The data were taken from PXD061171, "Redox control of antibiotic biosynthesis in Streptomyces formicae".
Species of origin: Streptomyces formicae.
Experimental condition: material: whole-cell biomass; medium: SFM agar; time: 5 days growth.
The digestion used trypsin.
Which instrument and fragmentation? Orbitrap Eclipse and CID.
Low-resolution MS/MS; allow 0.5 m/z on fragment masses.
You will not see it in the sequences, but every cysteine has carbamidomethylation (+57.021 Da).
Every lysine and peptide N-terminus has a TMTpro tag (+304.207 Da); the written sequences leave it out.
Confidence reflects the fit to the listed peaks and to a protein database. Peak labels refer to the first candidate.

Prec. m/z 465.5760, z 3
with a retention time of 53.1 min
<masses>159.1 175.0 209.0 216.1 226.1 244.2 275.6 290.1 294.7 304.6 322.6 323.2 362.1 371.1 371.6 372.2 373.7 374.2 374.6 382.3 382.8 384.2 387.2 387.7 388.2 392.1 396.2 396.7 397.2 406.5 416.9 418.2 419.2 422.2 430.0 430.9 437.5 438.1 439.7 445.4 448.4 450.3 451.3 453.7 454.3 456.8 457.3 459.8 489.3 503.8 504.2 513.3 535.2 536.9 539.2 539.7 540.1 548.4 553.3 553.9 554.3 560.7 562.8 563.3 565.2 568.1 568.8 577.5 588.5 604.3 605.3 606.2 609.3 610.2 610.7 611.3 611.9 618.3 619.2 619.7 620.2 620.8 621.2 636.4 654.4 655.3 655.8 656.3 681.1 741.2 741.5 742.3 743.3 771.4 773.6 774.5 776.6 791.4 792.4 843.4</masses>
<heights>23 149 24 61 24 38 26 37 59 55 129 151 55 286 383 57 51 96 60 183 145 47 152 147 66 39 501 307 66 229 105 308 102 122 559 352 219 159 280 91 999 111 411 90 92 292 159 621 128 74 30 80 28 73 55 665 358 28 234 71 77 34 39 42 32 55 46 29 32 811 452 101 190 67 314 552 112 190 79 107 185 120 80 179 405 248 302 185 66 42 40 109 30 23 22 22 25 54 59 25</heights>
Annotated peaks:
175.0,y1 +R
290.1,y2 +D
418.2,y3 +Q
604.3,y4 +W
371.6,y5^2+ +H
422.2,y6^2+ +T
654.4,b3 +TFT
791.4,b4 +H
396.2,b4^2+
489.3,b5^2+ +W
611.3,b7^2+ +QD
636.4,b3-18
553.3,b2 or b6^2+
459.8,prec-18^3+
159.1,Imm-W
419.2,y3 M+1
Sequences that fit:
1) TFTHWQDR - 0.99
Molecular formula: C57[13C]7H92N16[15N]2O17
Monoisotopic mass: 1393.7063 Da
Precursor mass error: -0.1 ppm
Explained intensity: 29%
Protein: 3-oxoacyl-[acyl-carrier protein] reductase (KY5_7689, A0A291QMF9)
Protein's organism: Streptomyces formicae
Residues the ladder does not order: T1-F2